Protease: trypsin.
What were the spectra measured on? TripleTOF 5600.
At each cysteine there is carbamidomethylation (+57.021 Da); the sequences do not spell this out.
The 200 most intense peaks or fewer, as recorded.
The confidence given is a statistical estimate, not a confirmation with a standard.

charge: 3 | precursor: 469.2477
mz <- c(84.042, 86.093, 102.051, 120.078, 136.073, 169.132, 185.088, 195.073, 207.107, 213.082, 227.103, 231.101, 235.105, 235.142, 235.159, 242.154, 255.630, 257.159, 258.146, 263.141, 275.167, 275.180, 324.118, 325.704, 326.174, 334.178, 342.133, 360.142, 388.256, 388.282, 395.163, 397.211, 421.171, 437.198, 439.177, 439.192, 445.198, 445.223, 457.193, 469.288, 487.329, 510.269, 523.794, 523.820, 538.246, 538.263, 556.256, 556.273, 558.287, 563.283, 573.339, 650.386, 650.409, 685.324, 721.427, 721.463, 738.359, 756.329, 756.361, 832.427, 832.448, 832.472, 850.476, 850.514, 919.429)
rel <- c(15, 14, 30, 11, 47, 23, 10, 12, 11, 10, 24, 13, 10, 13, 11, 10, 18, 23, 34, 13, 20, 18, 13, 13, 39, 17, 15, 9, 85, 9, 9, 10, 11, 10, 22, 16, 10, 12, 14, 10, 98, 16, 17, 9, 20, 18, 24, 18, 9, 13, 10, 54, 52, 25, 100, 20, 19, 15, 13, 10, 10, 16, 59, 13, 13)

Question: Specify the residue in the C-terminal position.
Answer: The residue is lysine (K).

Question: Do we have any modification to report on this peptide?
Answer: None.

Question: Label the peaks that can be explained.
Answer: 275.167 [y2+ +QK], 388.256 [y3+ +I], 487.329 [y4+ +V], 650.386 [y5+ +Y], 325.704 [y5++], 721.427 [y6+ +A], 850.476 [y7+ +E], 523.794 [y9++ +PV], 231.101 [b2+ +ET], 360.142 [b3+ +E], 457.193 [b4+ +P], 556.256 [b5+ +V], 756.329 [b7+ +EA], 257.159 [y2-H2O+], 258.146 [y2-NH3+], 832.448 [y7-H2O+], 342.133 [b3-H2O+], 439.177 [b4-H2O+], 538.246 [b5-H2O+], 227.103 [int. EP], 263.141 [int. YV], 326.174 [int. EPV], 334.178 [int. AYV], 397.211 [int. PVEA], 136.073 [imm(Y)]

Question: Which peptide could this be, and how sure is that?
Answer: ETEPVEAYVIQK
Reliability: 99%

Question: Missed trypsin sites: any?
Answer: Zero missed sites.